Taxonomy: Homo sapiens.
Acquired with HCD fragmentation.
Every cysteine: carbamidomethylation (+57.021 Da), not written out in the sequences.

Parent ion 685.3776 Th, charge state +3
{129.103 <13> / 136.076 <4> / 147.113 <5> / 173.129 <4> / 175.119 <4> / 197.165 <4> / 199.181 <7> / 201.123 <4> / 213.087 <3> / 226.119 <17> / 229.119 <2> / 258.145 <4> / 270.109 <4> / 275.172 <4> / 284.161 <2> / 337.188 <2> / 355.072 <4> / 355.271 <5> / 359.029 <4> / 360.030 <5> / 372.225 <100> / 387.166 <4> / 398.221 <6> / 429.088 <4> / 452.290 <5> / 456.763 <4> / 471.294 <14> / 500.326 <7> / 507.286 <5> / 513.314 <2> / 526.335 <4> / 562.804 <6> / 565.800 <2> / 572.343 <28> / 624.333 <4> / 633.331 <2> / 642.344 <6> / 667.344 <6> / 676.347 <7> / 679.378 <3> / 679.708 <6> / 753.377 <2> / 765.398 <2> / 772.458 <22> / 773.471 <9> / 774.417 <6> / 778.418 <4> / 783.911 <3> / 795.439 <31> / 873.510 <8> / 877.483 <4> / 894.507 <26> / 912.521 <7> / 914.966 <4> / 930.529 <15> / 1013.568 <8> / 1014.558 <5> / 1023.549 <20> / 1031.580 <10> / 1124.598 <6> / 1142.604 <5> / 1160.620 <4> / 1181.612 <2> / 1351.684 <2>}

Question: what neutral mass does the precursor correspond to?
With 1.00728 as the proton mass, (m/z − 1.00728) × 3 = 2053.111 Da.

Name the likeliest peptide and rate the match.
  KLLNGPGDVETGTSITVPQK: 99%

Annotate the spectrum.
y1-H2O 129.103; y1 147.113; internal SI-CO 173.129; internal SI 201.123; internal PQ 226.119; internal VE 229.119; y2-NH3 258.145; internal PGD 270.109; y2 275.172; b3 355.271; y3 372.225; b8 2+ 398.221; b4-NH3 452.290; y9-H2O 2+ 456.763; y4 471.294; y10-H2O 2+ 507.286; b5 526.335; b11 2+ 562.804; y5 572.343; b13-NH3 2+ 633.331; b14-H2O 2+ 676.347; parent-H2O 3+ 679.378; parent-NH3 3+ 679.708; y7 772.458; b8-NH3 778.418; b16-NH3 2+ 783.911; b8 795.439; y8 873.510; b9-NH3 877.483; b9 894.507; y9-H2O 912.521; y9 930.529; y10-H2O 1013.568; y10-NH3 1014.558; b10 1023.549; y10 1031.580; b11 1124.598; y11-H2O 1142.604; y11 1160.620; b12 1181.612; b14-H2O 1351.684